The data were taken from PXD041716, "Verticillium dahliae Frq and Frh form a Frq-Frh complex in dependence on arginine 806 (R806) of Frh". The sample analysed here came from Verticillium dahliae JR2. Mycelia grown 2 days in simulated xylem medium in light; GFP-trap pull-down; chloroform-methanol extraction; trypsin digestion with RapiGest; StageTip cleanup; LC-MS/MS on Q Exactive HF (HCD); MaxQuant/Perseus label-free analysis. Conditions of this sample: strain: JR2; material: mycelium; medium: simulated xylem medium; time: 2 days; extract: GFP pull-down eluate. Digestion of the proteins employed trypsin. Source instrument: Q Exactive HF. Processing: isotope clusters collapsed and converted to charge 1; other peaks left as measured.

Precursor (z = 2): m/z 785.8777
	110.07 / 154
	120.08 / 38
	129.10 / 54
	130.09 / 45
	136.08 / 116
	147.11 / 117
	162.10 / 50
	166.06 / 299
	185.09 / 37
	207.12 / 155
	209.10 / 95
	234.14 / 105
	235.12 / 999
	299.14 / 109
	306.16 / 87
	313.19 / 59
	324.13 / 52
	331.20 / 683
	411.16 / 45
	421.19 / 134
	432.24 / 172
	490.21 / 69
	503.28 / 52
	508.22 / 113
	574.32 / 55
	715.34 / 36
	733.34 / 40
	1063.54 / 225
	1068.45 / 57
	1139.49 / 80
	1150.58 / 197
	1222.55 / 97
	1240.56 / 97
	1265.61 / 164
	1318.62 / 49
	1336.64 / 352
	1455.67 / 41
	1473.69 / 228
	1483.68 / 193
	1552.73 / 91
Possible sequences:
- EVHNVNEAPAEYAK (toss-up)
Ion assignments: {"immonium H": 110.07, "y1-H2O": 129.10, "y1-NH3": 130.09, "immonium Y": 136.08, "y1": 147.11}